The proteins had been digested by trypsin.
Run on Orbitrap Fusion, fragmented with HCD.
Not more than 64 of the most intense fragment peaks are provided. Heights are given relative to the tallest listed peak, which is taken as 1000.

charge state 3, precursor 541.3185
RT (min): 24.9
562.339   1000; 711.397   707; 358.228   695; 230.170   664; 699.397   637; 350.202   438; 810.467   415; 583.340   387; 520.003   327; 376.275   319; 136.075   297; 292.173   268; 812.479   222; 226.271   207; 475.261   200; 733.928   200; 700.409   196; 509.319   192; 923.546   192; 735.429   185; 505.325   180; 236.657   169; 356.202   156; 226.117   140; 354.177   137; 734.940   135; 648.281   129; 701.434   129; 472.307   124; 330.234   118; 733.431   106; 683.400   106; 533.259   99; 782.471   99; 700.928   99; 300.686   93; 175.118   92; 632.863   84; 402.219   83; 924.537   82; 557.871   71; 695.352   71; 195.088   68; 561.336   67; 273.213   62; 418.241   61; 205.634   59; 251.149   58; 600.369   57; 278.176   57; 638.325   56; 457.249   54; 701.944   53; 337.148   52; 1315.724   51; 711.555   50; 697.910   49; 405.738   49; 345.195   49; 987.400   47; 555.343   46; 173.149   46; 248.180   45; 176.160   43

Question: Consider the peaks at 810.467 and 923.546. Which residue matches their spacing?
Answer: The match is leucine or isoleucine (L/I): gap 113.079, residue mass 113.084.

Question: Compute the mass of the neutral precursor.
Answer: The neutral mass is 1620.934 Da, from (m/z − 1.00728) × 3.

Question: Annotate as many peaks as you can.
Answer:
* 195.088 = internal HG
* 226.117 = internal PQ
* 230.170 = tag ion
* 251.149 = internal IH
* 330.234 = a1
* 350.202 = y4^2+
* 354.177 = internal PQQ
* 358.228 = b1
* 376.275 = y1
* 555.343 = a3
* 562.339 = y3
* 583.340 = b3
* 632.863 = y9^2+
* 683.400 = a4
* 699.397 = y4
* 711.397 = b4
* 782.471 = a5
* 810.467 = b5
* 812.479 = y5
* 923.546 = b6

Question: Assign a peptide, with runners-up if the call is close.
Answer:
- [+229.1629]-QPQQVIHGEK[+229.1629] | 99%